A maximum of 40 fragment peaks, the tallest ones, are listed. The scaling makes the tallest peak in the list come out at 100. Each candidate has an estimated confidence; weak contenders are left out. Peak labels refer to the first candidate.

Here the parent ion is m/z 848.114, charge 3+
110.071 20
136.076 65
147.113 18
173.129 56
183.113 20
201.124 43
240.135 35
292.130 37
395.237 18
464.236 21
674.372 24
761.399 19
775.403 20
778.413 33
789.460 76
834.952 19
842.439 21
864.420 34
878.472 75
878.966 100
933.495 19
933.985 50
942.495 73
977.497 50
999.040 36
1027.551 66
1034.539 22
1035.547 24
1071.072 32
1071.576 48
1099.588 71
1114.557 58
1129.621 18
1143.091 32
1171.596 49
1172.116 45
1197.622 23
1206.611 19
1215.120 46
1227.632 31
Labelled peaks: 147.113 y1+ +K | 464.236 y4+ +TSE | 674.372 y6+ +PL | 761.399 y7+ +S | 864.420 y8+ +C | 977.497 y9+ +L | 1114.557 y10+ +H | 1227.632 y11+ +L | 778.413 y14++ +TNI | 834.952 y15++ +L | 878.472 y16++ +S | 942.495 y17++ +Q | 999.040 y18++ +L | 1027.551 y19++ +G | 1071.072 y20++ +S | 1099.588 y21++ +G | 1143.091 y22++ +S | 1171.596 y23++ +G | 1215.120 y24++ +S | 201.124 b2+ +LS | 933.495 y17-H2O++ | 933.985 y17-NH3++ | 1206.611 y24-NH3++ | 183.113 b2-H2O+ | 240.135 b3-H2O+ | 173.129 a2+ | 842.439 p-NH3+++ | 110.071 imm. H | 878.966 y16++ M+1 | 1071.576 y20++ M+1
Peptide matches:
#1 LSGSGSGLQSLTNILHLCSPLTSEK: very high
Mods: none
Intensity explained: 78%
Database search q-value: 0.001
Neutral mass: 2541.320 Da

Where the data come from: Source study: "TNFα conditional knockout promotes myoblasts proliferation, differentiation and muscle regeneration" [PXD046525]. Sampled organism(s): Mus musculus. Experimental condition: material: primary myoblasts; genotype: floxed control (Tnf flox); time: 2 days differentiation; extract: cytoplasmic protein fraction. Peptides were produced with trypsin as the protease. The mass spectrometer used was Orbitrap Exploris 480, with HCD as the fragmentation method.